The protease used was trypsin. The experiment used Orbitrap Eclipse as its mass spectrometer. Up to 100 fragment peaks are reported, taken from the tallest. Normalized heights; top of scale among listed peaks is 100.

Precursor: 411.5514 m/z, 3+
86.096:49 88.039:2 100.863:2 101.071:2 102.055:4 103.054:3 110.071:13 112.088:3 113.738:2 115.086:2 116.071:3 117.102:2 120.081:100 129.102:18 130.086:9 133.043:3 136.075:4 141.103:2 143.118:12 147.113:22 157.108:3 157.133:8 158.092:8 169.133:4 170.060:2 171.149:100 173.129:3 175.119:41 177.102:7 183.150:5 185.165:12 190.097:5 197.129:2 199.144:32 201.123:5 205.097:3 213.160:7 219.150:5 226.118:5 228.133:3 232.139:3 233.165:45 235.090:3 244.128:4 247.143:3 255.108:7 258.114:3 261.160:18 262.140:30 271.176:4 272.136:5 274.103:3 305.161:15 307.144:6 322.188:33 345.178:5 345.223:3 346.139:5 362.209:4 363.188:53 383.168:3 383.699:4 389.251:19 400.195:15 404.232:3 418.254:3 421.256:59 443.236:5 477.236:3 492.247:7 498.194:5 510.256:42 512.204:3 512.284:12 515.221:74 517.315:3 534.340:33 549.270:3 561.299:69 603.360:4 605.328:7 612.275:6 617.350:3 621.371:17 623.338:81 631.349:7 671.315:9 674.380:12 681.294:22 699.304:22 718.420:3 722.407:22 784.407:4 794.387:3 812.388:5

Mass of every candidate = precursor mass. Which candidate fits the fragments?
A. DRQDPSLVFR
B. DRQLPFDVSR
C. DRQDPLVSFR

The answer is A.

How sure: 0.99
Fragment ions: 120.08 (imm(F)), 515.22 (b4+), 421.26 (y3+), 86.10 (imm(L/I)), 175.12 (y1+), 322.19 (y2+), 534.34 (y4+), 681.29 (b6-H2O+), 699.30 (b6+), 621.37 (y5+), 305.16 (y2-NH3+), 400.20 (b3+), 671.32 (a6+), 158.09 (y1-NH3+), 255.11 (b2-NH3+), 612.28 (b5+), 498.19 (b4-NH3+), 812.39 (b7+), 272.14 (b2+), 603.36 (y5-H2O+), 404.23 (y3-NH3+), 517.32 (y4-NH3+), 718.42 (y6+), 157.11 (y1-H2O+), 383.17 (b3-NH3+), 258.11 (b4++), 112.09 (imm(R-NH3)), 88.04 (a1+), 101.07 (imm(Q))
Further peaks fit a co-eluting peptide: VVLFTDK/2 at m/z 411.24, with 147.11 (y1+), 199.14 (b2+), 262.14 (y2+), 363.19 (y3+), 510.26 (y4+), 623.34 (y5+), 722.41 (y6+)